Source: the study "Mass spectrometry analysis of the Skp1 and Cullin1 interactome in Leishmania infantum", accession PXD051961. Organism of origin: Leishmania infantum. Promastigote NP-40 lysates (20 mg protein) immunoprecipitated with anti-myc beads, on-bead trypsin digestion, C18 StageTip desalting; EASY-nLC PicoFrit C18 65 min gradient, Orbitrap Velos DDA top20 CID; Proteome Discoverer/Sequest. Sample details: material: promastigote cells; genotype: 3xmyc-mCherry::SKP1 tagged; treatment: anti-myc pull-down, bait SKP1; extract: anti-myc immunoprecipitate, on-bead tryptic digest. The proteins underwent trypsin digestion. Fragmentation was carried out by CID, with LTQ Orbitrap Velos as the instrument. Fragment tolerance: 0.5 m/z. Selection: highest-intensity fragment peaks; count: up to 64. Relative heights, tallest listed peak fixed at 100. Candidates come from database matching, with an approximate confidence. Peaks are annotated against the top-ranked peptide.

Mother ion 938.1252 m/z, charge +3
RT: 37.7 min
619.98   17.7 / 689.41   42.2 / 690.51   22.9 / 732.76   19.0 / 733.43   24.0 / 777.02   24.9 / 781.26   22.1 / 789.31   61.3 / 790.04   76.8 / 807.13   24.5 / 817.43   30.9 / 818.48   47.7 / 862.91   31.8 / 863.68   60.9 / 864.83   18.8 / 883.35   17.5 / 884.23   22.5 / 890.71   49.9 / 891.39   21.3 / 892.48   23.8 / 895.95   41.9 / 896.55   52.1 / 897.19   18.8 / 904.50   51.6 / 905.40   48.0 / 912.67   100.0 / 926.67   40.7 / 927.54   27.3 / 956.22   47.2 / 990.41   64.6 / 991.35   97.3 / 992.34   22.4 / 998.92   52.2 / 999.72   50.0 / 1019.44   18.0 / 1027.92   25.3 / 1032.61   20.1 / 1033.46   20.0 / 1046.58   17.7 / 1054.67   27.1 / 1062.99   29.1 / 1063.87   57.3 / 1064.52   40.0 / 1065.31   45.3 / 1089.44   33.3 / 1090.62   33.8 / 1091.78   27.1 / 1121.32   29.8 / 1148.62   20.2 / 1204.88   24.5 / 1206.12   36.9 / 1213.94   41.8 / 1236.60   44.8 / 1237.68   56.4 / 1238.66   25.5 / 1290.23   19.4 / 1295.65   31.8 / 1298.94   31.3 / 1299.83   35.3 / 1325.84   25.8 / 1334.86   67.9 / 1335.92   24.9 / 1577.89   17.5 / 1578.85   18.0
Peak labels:
* 689.41 = y6+
* 690.51 = y6+ M+1
* 732.76 = b13++
* 789.31 = b14++
* 790.04 = y21+++
* 817.43 = y8+
* 863.68 = y16++
* 891.39 = b16++
* 904.50 = y9+
* 990.41 = b9+ or y18++
* 998.92 = b18++
* 1032.61 = y10+
* 1062.99 = b20++
* 1063.87 = y19++
* 1089.44 = y11+
* 1236.60 = y12+
Candidate: AGPYGQLFRPDNFIFGQSGAGNNWAK
Confidence: 90%
Alternatives: nothing close
Molecular formula: C129H182N36O36
Theoretical neutral mass: 2811.3517 Da
Share of listed intensity explained: 30%
Measured neutral mass: 2811.354 Da
Residues the ladder does not order: A1-G5, Q6-L7, F8-P10, D11-F13, G19-A20, G21-K26